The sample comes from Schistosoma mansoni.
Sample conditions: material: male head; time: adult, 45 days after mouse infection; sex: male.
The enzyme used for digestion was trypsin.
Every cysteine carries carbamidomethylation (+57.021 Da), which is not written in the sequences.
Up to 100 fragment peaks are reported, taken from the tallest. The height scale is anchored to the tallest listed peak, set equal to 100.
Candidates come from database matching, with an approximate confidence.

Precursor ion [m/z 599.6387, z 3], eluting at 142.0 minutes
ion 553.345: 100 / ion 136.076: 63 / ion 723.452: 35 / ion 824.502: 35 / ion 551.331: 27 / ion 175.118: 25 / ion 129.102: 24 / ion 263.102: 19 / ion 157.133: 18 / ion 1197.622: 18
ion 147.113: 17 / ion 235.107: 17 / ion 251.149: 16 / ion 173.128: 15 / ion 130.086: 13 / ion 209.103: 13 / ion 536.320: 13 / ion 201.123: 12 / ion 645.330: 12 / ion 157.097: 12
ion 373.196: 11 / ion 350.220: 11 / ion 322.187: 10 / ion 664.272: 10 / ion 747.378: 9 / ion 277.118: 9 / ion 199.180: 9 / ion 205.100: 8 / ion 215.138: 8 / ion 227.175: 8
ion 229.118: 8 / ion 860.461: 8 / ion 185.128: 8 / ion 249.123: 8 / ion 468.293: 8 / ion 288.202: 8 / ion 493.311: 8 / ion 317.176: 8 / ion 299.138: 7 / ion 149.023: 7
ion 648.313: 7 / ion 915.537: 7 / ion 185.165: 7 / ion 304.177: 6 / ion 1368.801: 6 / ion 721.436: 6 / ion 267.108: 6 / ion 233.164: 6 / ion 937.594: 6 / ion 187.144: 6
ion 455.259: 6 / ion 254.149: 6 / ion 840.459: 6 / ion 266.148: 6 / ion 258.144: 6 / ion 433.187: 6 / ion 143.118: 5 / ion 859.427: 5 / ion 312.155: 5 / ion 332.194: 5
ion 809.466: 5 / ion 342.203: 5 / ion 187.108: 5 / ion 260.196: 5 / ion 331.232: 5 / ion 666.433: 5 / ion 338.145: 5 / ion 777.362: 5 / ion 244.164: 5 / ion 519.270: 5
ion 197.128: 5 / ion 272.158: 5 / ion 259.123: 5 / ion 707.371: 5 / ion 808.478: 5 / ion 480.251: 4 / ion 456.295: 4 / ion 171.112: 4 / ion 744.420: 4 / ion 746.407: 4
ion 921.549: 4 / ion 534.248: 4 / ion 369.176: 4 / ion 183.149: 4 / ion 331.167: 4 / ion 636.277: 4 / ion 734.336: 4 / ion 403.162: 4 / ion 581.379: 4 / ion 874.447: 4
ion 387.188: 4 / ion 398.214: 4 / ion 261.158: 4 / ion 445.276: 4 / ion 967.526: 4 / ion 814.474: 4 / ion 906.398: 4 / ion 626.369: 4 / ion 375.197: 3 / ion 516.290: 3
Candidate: YYEHAIEYFIHAIK
Chance of being right: 90%
Error: +0.5 ppm | Explained intensity: 18% | Bonds covered: 8 of 13 | Protein match: vesicle-fusing ATPase (G4VPD0) | Protein positions: 28-41 | Protein's organism: Schistosoma mansoni | Observed mass: 1795.894 Da | Order not shown by the fragments: Y1-A5, Y8-F9
Assigned peaks: 129.102: y1-H2O; 130.086: y1-NH3; 136.076: Imm-Y; 147.113: y1; 260.196: y2; 299.138: a2; 331.232: y3; 468.293: y4; 581.379: y5; 636.277: a5; 664.272: b5; 777.362: b6; 906.398: b7